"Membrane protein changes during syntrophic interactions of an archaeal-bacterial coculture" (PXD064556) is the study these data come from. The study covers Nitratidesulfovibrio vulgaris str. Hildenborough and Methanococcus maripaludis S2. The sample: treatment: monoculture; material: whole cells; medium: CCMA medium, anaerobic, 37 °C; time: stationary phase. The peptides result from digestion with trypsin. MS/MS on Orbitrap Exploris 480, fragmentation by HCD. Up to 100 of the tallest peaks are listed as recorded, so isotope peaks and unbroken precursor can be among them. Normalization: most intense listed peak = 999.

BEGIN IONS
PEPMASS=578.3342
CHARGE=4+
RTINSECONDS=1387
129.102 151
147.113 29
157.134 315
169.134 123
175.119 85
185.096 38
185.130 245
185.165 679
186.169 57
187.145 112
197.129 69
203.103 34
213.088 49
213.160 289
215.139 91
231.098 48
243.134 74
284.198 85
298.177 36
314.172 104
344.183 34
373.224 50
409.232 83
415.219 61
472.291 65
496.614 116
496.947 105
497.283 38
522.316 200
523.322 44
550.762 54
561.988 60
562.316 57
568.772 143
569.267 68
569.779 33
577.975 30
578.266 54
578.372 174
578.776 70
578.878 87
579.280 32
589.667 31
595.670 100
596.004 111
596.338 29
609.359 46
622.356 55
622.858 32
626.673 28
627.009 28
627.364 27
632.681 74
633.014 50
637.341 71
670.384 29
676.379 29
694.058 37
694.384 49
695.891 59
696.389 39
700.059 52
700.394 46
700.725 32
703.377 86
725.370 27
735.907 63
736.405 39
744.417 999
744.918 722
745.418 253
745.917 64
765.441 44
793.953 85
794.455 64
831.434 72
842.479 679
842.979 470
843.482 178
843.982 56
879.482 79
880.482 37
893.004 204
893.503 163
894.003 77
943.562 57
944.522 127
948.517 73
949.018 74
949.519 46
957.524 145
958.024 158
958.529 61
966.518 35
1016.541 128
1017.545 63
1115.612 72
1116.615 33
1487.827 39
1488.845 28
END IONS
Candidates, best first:
1. VIALETPVPFKVHNKDLPHR: high
Elemental formula: C107H172N30O27 | Monoisotopic mass: 2309.3008 Da | Precursor mass error: +3.0 ppm | Intensity explained: 83% | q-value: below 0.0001 | Source protein: Large ribosomal subunit protein uL22 (rpl22, P62649) | Residues: 52-71 | Measured neutral mass: 2309.308 Da | Residues the ladder does not order: V1-I2, P18-H19
Ion assignments:
mz,ion
744.417,y12++
744.918,y12++ isotope
185.165,a2
842.479,y14++
842.979,y14++ isotope
157.134,internal IA-CO
213.160,b2
745.418,y12++ 2nd isotope
185.130,internal IA
893.004,y15++
522.316,y4
843.482,y14++ 2nd isotope
893.503,y15++ isotope
958.024,y16++ isotope
957.524,y16++
1016.541,y8
169.134,internal PV-CO
496.614,y12+++
596.004,y15+++ isotope
496.947,y12+++ isotope
314.172,internal ALE
595.670,y15+++
215.139,internal LE-CO
175.119,y1
793.953,y13++
284.198,b3
409.232,y3
879.482,y7
894.003,y15++ 2nd isotope
949.018,y16-H2O++ isotope
243.134,internal LE
948.517,y16-H2O++
1115.612,y9
637.341,y5
197.129,internal PV
472.291,internal VPFK
745.917,y12++ 3rd isotope
794.455,y13++ isotope
1017.545,y8 isotope
735.907,y12-NH3++
958.529,y16++ 2nd isotope
415.219,internal ALET
561.988,y14+++
695.891,y11++
186.169,a2 isotope
843.982,y14++ 3rd isotope
622.356,y10++
700.059,y18+++
373.224,internal PFK
213.088,internal ET-H2O
231.098,internal ET
700.394,y18+++ isotope
949.519,y16-H2O++ 2nd isotope
609.359,b6-H2O
765.441,y6
523.322,y4 isotope
1487.827,y12
696.389,y11++ isotope
736.405,y12-NH3++ isotope
497.283,y12+++ 2nd isotope
880.482,y7 isotope
298.177,internal TPV
344.183,internal LET
203.103,internal ET-CO
1116.615,y9 isotope
700.725,y18+++ 2nd isotope
622.858,y10++ isotope
676.379,y17+++
596.338,y15+++ 2nd isotope